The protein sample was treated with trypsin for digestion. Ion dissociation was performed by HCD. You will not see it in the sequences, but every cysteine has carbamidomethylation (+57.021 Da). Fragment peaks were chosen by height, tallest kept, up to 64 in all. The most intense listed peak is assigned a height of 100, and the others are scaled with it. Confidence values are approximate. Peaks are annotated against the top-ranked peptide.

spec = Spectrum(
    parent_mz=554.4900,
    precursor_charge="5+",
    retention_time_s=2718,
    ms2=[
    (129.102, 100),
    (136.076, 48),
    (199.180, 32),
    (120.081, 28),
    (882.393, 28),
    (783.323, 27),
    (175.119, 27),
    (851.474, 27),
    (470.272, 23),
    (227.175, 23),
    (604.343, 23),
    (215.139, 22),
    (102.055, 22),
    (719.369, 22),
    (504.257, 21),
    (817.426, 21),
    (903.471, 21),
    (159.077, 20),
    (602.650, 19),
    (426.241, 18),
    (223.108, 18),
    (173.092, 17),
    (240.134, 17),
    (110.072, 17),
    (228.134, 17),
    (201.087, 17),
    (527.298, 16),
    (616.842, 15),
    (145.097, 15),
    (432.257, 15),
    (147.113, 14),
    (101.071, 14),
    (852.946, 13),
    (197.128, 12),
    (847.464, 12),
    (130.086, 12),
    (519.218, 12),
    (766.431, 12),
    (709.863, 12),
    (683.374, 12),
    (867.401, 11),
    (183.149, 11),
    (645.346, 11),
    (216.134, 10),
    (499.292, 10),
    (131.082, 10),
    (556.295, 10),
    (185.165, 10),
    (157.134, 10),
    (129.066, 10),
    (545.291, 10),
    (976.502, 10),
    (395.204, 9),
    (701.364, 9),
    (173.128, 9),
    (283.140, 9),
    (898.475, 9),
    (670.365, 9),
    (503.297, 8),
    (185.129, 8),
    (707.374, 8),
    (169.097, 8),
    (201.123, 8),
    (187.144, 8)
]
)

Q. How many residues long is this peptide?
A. Its length is 27 residues.

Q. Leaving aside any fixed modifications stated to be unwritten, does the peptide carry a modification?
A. No reportable modification.

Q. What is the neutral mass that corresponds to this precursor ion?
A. The calculation (m/z − 1.00728) × 5 returns 2767.414 Da.

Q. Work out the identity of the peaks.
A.
- 175.119: y1 +R
- 432.257: y4 +GVT
- 503.297: y5 +A
- 604.343: y6 +T
- 719.369: y7 +D
- 847.464: y8 +K
- 976.502: y9 +E
- 616.842: y11 2+ +QK
- 645.346: y12 2+ +G
- 709.863: y13 2+ +E
- 817.426: y15 2+ +SK
- 545.291: y15 3+
- 852.946: y16 2+ +A
- 903.471: y17 2+ +T
- 602.650: y17 3+
- 159.077: b2 +TG
- 701.364: y7-H2O
- 519.218: b6-H2O
- 131.082: a2
- 228.134: int(AGV)
- 101.071: imm. Q
- 102.055: imm. E
- 136.076: imm. Y

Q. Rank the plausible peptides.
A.
  TGSYGALAEITASKEGQKEKDTAGVTR | very strong, 99%